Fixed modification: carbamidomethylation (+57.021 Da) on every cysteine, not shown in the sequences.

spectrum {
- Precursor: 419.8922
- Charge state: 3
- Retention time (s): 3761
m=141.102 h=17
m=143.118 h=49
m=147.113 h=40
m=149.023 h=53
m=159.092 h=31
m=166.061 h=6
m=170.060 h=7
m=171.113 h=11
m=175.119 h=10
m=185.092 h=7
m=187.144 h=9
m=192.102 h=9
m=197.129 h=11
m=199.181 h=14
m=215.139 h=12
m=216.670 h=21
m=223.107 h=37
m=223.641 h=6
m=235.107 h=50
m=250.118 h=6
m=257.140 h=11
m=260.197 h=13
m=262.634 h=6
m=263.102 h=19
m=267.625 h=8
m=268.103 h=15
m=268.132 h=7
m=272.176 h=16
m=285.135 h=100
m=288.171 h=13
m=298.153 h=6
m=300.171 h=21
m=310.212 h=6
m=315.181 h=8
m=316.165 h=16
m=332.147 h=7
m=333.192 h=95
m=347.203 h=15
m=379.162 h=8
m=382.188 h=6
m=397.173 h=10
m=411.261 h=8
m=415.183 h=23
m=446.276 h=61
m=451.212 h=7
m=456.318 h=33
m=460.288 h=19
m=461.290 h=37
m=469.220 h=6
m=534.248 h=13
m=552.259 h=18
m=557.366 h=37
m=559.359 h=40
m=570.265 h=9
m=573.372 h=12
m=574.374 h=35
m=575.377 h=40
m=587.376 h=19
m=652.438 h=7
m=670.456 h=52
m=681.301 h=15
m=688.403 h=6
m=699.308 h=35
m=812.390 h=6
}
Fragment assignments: 147.113 y1 +K | 333.192 y2 +W | 446.276 y3 +I | 223.641 y3++ | 559.359 y4 +I | 688.403 y5 +E | 285.135 b2 +FH | 382.188 b3 +P | 469.220 b4 +S | 570.265 b5 +T | 699.308 b6 +E | 812.390 b7 +I | 315.181 y2-H2O | 316.165 y2-NH3 | 451.212 b4-H2O | 552.259 b5-H2O | 681.301 b6-H2O | 257.140 a2 | 415.183 int. PSTE | 159.092 imm. W
Possible identities:
1. FHPSTEIIWK, near certain
Modifications: none | Chemical formula: C61H88N14O15 | Monoisotopic mass: 1256.6554 Da | Precursor mass error: -0.5 ppm | Explained intensity: 40% | Backbone bonds with an ion: 8 of 9 | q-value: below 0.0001 | From protein: CD58 molecule (CD58, A0AAA9S547) | Protein positions: 125-134 | Organism: Bos taurus | Precursor neutral mass: 1256.655 Da

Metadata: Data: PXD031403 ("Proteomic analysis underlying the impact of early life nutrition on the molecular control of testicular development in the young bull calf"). Material from Bos taurus was analysed. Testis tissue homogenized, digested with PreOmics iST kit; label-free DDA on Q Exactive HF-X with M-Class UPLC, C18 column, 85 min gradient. The sample: material: testes parenchyma. Enzyme: trypsin. Peptides were fragmented with HCD.